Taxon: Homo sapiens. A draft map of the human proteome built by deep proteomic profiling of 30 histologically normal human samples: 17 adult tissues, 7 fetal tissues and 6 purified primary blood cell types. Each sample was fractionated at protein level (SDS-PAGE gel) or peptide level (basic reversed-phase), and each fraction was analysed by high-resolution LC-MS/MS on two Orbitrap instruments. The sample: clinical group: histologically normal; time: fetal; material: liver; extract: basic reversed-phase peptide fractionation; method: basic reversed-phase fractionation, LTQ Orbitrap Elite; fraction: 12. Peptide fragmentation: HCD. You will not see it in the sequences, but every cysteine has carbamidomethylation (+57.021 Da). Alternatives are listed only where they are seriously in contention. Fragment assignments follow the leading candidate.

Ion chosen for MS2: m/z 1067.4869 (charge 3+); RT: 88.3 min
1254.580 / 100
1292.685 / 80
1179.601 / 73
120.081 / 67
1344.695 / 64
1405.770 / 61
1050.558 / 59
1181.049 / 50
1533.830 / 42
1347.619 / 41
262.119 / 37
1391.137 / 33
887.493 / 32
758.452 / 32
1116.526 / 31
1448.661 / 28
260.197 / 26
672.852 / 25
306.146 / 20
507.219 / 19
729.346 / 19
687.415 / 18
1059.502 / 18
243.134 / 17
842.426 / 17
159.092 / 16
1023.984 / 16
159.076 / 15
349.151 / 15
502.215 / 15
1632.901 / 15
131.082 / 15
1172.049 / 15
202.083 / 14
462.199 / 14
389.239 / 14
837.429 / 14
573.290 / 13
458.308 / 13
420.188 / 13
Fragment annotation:
- 120.081: imm(F)
- 131.082: a2
- 159.076: b2
- 159.092: imm(W)
- 202.083: internal-NS
- 243.134: internal-LE
- 260.197: y2
- 262.119: internal-FN
- 306.146: b3
- 349.151: internal-FNS
- 389.239: y3
- 420.188: b4
- 462.199: internal-FENA
- 507.219: b5
- 672.852: y11++
- 837.429: y14++
- 1023.984: y17++
- 1059.502: y18++
- 1116.526: y19++
- 1172.049: y20-H2O++
- 1181.049: y20++
- 1254.580: y21++
- 1344.695: y11
- 1347.619: y22++
- 1391.137: y23++
Likeliest peptide: SAFNSWFENAEEDLTDPVRCNSLEEIK, very high, 99%
Modified residues: only the fixed ones; Molecular formula: C138H206N36O50S; Theoretical neutral mass: 3199.4404 Da; Error: -0.5 ppm; Intensity explained: 58%; Cleavages seen: 13 of 26; Organism: Homo sapiens; Stretches of unproven order: S1-A2, E11-D13, L14-D16, P17-E24, I26-K27